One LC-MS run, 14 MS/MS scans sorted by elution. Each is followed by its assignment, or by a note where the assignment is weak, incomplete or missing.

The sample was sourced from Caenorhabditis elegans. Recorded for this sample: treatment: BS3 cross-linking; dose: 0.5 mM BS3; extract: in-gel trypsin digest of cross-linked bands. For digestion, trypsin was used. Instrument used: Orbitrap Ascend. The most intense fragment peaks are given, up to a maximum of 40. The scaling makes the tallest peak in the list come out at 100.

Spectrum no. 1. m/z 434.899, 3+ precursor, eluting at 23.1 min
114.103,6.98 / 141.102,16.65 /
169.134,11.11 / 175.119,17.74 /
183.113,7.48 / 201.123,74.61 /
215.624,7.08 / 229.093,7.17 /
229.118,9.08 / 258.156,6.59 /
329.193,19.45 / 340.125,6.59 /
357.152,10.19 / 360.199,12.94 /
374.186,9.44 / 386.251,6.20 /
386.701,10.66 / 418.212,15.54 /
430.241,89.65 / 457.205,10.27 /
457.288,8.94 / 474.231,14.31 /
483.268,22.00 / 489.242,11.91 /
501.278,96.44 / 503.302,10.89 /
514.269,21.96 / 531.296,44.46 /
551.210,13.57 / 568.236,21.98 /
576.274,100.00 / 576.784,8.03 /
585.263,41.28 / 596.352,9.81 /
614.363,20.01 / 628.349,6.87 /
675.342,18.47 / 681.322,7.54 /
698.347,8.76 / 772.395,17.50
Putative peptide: K(cam)TMIPVSENAR
Conf.: tentative
Next best: (cam)-KTMIPVSENAR [speculative]
The doubt is over which residue is modified.
Peak assignments for the leading candidate: {"175.119": "y1", "360.199": "y3", "386.701": "y7++", "418.212": "b3", "489.242": "y4", "503.302": "a4", "514.269": "b4-NH3", "531.296": "b4", "576.274": "y5", "628.349": "b5", "675.342": "y6", "772.395": "y7"}

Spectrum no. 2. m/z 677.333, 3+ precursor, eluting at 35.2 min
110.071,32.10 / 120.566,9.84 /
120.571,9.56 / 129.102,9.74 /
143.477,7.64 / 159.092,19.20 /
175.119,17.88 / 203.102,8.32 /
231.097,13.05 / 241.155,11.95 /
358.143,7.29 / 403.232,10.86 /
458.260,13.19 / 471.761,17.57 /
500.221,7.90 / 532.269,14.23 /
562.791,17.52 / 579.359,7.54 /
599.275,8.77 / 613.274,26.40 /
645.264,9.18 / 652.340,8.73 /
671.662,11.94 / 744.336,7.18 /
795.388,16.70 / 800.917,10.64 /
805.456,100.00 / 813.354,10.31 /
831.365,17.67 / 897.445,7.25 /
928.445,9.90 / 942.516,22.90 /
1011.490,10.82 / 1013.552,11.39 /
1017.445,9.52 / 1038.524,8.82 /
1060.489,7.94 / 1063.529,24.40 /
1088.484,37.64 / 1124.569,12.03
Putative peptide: M(ox)T(-h2o)AQSQVSWAHPEYIKR
Conf.: fair
Peak assignments: {"110.071": "imm H", "159.092": "imm W", "175.119": "y1", "403.232": "y6++", "471.761": "y7++", "579.359": "y4", "613.274": "b11++", "645.264": "b6", "671.662": "precursor-NH3+++", "744.336": "b7", "800.917": "y13++", "805.456": "y6", "813.354": "b8-H2O", "831.365": "b8", "928.445": "b16++", "942.516": "y7", "1013.552": "y8", "1017.445": "b9", "1060.489": "a10", "1088.484": "b10"}

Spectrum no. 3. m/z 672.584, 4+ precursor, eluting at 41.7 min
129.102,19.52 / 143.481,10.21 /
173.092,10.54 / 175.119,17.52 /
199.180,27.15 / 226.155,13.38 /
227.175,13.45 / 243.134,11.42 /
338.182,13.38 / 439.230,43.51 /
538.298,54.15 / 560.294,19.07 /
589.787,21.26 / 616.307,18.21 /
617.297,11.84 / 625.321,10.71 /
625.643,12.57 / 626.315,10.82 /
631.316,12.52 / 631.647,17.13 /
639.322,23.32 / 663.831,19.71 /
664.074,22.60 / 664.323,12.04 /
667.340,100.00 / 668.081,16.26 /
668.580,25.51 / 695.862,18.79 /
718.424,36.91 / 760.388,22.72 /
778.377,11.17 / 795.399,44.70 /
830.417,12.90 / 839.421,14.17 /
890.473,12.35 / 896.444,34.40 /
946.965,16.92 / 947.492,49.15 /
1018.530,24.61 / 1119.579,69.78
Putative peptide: (cam)-SKKYELDQEVIEASNTQEVTYR
Conf.: speculative
Next best: SK(cam)KYELDQEVIEASNTQEVTYR [speculative]; SKK(cam)YELDQEVIEASNTQEVTYR [speculative]; SKKYELD(cam)QEVIEASNTQEVTYR [speculative]
The doubt is over which residue is modified.
Peak assignments for the leading candidate: {"175.119": "y1", "243.134": "internal EL", "338.182": "y2", "439.230": "y3", "538.298": "y4", "589.787": "b9++", "631.647": "b16+++", "639.322": "b10++", "667.340": "y5", "668.081": "precursor-H2O++++", "695.862": "b11++", "760.388": "b12++", "778.377": "y6-NH3", "795.399": "y6", "830.417": "b14-H2O++", "839.421": "b14++", "896.444": "y7", "946.965": "b16++"}

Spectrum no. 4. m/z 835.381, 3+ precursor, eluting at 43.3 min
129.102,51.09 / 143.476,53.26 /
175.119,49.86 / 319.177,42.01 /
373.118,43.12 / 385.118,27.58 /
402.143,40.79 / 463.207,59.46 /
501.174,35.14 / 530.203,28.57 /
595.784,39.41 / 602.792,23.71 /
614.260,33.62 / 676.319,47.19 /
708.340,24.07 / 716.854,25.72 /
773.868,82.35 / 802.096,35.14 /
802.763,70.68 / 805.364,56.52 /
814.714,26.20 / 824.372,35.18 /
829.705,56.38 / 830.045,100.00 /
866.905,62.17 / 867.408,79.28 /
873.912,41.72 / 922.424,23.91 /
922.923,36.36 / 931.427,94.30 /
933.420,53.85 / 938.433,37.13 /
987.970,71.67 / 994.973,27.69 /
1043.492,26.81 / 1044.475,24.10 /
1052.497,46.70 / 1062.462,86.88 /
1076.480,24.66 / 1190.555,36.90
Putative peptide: (fo)-QNMQLEWDQLKEQENVC(cam)QR
Conf.: good
Modifications: formylation on the N-terminus and carbamidomethylation on C17
Calculated mass: 2503.1220 Da
Source protein: Chromosome condensation protein dpy-27 (dpy-27, P48996)
Residues: 449-467
Peak assignments: {"175.119": "y1", "385.118": "b3-NH3", "402.143": "b3", "463.207": "y3", "530.203": "b4", "595.784": "y9++", "676.319": "y5", "773.868": "y12++", "805.364": "y6", "829.705": "precursor-NH3+++", "830.045": "precursor-NH3+++ isotope", "866.905": "y13++", "867.408": "y13++ isotope", "922.424": "y14-H2O++", "922.923": "y14-NH3++", "931.427": "y14++", "933.420": "y7", "987.970": "y15++", "1043.492": "y16-NH3++", "1062.462": "y8", "1190.555": "y9"}

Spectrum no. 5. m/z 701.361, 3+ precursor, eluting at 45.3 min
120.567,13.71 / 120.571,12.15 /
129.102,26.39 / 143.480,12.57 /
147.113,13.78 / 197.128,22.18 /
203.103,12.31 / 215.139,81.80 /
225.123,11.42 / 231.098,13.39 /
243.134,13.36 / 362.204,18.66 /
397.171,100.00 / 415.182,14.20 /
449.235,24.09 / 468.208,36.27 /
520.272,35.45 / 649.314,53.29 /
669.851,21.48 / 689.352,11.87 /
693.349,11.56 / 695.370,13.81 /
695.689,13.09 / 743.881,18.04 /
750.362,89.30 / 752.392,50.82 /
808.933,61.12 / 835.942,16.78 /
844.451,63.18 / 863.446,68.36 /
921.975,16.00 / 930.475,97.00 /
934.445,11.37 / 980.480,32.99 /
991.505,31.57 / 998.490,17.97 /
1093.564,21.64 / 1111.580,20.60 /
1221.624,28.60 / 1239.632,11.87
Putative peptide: ELD(cam)ALNRELQLTEASSQK
Conf.: good
Modifications: carbamidomethylation on D3
Calculated mass: 2101.0651 Da
Source protein: Mitotic chromosome and X-chromosome-associated protein mix-1 (mix-1, Q09591)
Residues: 709-726
Peak assignments: {"129.102": "y1-H2O", "147.113": "y1", "203.103": "internal TE-CO", "215.139": "a2", "225.123": "y4++", "231.098": "internal TE", "243.134": "b2", "362.204": "y3", "397.171": "b3-H2O", "415.182": "b3", "449.235": "y4", "468.208": "b4-H2O", "520.272": "y5", "649.314": "y6", "695.370": "y12++", "695.689": "precursor-NH3+++", "743.881": "y13-NH3++", "750.362": "y7", "752.392": "y13++", "808.933": "y14++", "835.942": "y15-NH3++", "844.451": "y15++", "863.446": "y8", "930.475": "y16++", "980.480": "b8-H2O", "991.505": "y9", "998.490": "b8", "1093.564": "b9-H2O", "1111.580": "b9", "1221.624": "b10-H2O", "1239.632": "b10"}

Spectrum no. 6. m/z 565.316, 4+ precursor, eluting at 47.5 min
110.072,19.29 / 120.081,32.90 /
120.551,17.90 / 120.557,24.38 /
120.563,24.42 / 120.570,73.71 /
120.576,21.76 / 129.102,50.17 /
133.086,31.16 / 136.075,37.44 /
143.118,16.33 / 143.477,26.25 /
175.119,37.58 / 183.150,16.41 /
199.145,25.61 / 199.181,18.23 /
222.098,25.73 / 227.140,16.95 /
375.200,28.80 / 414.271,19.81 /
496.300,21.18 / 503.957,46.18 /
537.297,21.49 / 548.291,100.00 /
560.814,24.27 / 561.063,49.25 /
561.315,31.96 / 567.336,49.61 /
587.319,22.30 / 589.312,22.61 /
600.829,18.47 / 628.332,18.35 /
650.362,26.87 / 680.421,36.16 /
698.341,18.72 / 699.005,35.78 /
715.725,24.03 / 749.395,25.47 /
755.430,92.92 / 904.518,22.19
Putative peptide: (+26)-LSQEHKPLVDYNKLAHALR
Conf.: fair
Peak assignments: {"110.072": "imm H", "136.075": "imm Y", "175.119": "y1", "199.145": "a2", "227.140": "b2", "375.200": "b6++", "496.300": "y4", "503.957": "y13+++", "560.814": "precursor-H2O++++", "561.063": "precursor-NH3++++", "561.315": "precursor-NH3++++ isotope", "567.336": "y5", "587.319": "b10++", "600.829": "y10++", "650.362": "y11++", "680.421": "y6", "749.395": "b6", "755.430": "y13++"}

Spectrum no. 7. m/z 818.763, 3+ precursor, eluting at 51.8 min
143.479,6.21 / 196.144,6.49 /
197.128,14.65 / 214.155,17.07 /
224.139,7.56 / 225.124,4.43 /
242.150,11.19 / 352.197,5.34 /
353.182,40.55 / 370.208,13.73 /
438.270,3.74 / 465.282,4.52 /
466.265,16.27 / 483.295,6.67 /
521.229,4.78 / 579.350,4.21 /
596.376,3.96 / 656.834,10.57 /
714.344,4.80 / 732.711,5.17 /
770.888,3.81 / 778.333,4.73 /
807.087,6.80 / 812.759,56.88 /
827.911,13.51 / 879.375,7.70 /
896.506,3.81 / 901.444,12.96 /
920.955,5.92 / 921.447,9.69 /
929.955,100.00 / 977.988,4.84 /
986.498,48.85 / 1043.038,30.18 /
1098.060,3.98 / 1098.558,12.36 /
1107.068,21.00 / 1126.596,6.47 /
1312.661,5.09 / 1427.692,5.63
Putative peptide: QLQLLGFNIDADTEKREH(cam)AAK
Conf.: speculative
Next best: QLQLLGFNIDADTEK(cam)REHAAK [speculative]; QLQLLGFNIDADTEKRE(cam)HAAK [speculative]
The doubt is over which residue is modified.
Peak assignments for the leading candidate: {"214.155": "a2", "224.139": "b2-H2O", "225.124": "b2-NH3", "242.150": "b2", "352.197": "b3-H2O", "353.182": "b3-NH3", "370.208": "b3", "465.282": "b4-H2O", "466.265": "b4-NH3", "483.295": "b4", "579.350": "b5-NH3", "596.376": "b5", "656.834": "y11++", "714.344": "y12++", "770.888": "y13++", "812.759": "precursor-H2O+++", "827.911": "y14++", "896.506": "y7", "901.444": "y15++", "920.955": "y16-H2O++", "921.447": "y16-NH3++", "929.955": "y16++", "977.988": "b17-NH3++", "1043.038": "y18++", "1098.060": "y19-H2O++", "1098.558": "y19-NH3++", "1107.068": "y19++", "1126.596": "y9", "1312.661": "y11", "1427.692": "y12"}

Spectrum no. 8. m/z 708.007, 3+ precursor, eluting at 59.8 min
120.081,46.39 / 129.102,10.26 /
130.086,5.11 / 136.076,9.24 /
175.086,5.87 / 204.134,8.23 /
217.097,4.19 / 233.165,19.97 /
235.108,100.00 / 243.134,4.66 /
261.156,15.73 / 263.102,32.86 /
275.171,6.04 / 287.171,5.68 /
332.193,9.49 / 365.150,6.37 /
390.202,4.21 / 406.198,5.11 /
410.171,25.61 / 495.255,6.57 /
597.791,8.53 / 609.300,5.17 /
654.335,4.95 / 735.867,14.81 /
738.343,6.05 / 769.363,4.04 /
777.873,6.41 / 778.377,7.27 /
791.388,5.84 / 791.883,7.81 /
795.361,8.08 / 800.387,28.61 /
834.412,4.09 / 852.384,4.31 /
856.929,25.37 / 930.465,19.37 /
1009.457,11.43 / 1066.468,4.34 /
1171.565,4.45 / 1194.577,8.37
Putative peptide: no peptide assigned

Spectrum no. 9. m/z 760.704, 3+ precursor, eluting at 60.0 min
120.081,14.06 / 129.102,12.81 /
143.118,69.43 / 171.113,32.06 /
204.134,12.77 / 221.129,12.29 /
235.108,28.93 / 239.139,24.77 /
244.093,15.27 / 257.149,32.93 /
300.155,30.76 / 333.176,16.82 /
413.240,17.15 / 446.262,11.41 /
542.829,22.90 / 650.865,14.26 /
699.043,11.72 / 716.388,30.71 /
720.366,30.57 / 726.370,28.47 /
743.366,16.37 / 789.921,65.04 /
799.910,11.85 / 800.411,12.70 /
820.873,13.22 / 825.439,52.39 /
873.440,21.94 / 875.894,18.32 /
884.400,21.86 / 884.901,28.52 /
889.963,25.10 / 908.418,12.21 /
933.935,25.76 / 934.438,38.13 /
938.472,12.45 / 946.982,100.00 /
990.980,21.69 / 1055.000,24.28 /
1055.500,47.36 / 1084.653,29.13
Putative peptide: not identified

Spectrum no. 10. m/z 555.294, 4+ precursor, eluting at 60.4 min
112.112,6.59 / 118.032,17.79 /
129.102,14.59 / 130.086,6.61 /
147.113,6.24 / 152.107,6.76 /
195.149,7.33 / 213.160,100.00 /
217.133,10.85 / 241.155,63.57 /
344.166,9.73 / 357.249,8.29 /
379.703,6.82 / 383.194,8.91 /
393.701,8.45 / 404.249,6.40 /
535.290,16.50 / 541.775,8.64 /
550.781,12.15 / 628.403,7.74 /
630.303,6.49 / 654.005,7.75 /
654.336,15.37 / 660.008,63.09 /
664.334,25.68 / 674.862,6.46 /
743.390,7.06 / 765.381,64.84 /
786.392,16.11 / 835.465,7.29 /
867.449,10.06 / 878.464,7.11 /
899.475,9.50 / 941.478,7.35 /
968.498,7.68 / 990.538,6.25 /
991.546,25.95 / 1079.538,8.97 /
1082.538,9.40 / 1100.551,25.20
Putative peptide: (+26)-ITPFTFHGVISNITEMKEK
Conf.: good
Modifications: an acetaldehyde adduct on the N-terminus
Calculated mass: 2217.1504 Da
Source protein: Zinc finger protein sdc-3 (sdc-3, P34706)
Residues: 1910-1928
Peak assignments: {"112.112": "a1", "129.102": "y1-H2O", "130.086": "y1-NH3", "147.113": "y1", "213.160": "a2", "241.155": "b2", "383.194": "y6++", "404.249": "y3", "535.290": "y4", "630.303": "internal PFTFH", "660.008": "y17+++", "664.334": "y5", "674.862": "y12++", "743.390": "y13++", "765.381": "y6", "867.449": "y15++", "878.464": "y7", "1079.538": "y9"}

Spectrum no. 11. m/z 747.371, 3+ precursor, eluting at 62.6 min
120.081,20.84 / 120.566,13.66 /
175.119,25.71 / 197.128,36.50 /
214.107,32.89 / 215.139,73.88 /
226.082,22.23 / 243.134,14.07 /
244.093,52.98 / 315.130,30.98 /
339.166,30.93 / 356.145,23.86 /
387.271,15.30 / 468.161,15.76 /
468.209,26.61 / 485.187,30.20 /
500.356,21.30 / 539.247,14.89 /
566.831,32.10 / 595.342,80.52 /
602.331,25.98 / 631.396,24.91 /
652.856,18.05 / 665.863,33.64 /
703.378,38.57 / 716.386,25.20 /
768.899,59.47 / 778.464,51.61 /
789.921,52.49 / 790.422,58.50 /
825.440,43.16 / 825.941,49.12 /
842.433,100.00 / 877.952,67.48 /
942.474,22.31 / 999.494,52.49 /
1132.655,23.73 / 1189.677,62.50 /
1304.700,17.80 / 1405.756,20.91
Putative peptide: EINEAFMTDPEK(cam)FMLLVR
Conf.: tentative
Next best: EINEAFMTDPE(cam)KFMLLVR [speculative]
The doubt is over which residue is modified.
Peak assignments for the leading candidate: {"120.081": "imm F", "175.119": "y1", "215.139": "a2", "226.082": "internal NE-H2O", "243.134": "b2", "244.093": "internal NE", "315.130": "internal NEA", "339.166": "b3-H2O", "387.271": "y3", "468.209": "b4-H2O", "500.356": "y4", "539.247": "b5-H2O", "595.342": "y9++", "631.396": "y5", "652.856": "y10++", "703.378": "y11++", "768.899": "y12++", "778.464": "y6", "842.433": "y13++", "877.952": "y14++", "942.474": "y15++", "999.494": "y16++", "1189.677": "y9", "1304.700": "y10", "1405.756": "y11"}

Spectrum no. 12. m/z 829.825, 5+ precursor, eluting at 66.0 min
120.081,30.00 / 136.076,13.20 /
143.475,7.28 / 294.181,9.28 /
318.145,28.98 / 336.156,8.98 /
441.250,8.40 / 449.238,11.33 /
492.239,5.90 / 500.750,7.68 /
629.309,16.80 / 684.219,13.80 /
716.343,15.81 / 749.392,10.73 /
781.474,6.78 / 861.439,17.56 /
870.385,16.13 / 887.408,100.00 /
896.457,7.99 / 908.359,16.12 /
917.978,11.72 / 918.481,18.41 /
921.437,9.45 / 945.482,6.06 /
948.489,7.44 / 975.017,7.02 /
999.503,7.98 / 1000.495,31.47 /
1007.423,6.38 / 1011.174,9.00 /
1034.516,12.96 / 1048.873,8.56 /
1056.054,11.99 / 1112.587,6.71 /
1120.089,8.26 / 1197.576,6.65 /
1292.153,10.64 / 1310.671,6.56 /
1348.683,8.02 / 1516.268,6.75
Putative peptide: STFLSEQQLYLPTLGIENKPHVAFEMGLLGNSGMFFK as its M+1 isotope
Conf.: good
Modifications: none
Calculated mass: 4143.0849 Da
Source protein: Condensin complex subunit dpy-26 (dpy-26, G5EGE9)
Residues: 819-855
Peak assignments: {"120.081": "imm F", "136.076": "imm Y", "294.181": "y2", "318.145": "b3-H2O", "336.156": "b3", "441.250": "y3", "449.238": "b4", "492.239": "y9-NH3++", "500.750": "y9++", "629.309": "y5", "716.343": "y6", "870.385": "y8-NH3", "887.408": "y8", "921.437": "b8", "945.482": "y26+++", "948.489": "b25+++", "1000.495": "y9", "1011.174": "b27+++", "1034.516": "b9", "1048.873": "b28+++", "1197.576": "b10", "1310.671": "b11", "1516.268": "b27++"}

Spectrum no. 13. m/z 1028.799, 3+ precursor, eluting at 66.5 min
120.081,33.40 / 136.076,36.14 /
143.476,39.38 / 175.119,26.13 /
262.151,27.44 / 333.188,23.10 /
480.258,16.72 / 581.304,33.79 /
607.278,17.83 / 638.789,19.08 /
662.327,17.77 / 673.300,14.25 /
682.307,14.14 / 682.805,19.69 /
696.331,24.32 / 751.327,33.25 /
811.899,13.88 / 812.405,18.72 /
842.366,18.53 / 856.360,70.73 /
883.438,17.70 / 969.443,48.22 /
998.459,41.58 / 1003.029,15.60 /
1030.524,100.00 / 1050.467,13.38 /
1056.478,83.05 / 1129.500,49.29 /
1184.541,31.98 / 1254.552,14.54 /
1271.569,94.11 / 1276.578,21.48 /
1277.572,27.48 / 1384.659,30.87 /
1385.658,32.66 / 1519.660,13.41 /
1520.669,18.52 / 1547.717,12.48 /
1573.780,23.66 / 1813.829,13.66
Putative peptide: no reliable match

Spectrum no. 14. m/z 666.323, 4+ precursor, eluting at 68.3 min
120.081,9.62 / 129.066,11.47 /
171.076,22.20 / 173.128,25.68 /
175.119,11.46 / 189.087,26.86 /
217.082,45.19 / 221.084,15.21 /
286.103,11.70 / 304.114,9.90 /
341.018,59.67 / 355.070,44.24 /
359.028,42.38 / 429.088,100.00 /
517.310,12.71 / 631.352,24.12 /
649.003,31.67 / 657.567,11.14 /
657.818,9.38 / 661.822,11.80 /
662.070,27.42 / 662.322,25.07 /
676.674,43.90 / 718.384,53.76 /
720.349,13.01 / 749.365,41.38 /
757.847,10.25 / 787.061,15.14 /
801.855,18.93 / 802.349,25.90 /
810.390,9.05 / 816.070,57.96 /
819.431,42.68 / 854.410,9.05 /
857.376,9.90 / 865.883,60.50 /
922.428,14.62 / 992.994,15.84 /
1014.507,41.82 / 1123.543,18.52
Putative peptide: TDSLSMPSIQYVLEQLTSNQTLR with a calcium ion in place of two protons (+37.947 Da) (unlocalised)
Conf.: tentative
Peak assignments: {"175.119": "y1", "189.087": "a2", "217.082": "b2", "286.103": "b3-H2O", "304.114": "b3", "517.310": "y4", "631.352": "y5", "661.822": "precursor-H2O++++", "662.070": "precursor-NH3++++", "662.322": "precursor-NH3++++ isotope", "718.384": "y6", "819.431": "y7", "1014.507": "y17++", "1123.543": "y19++"}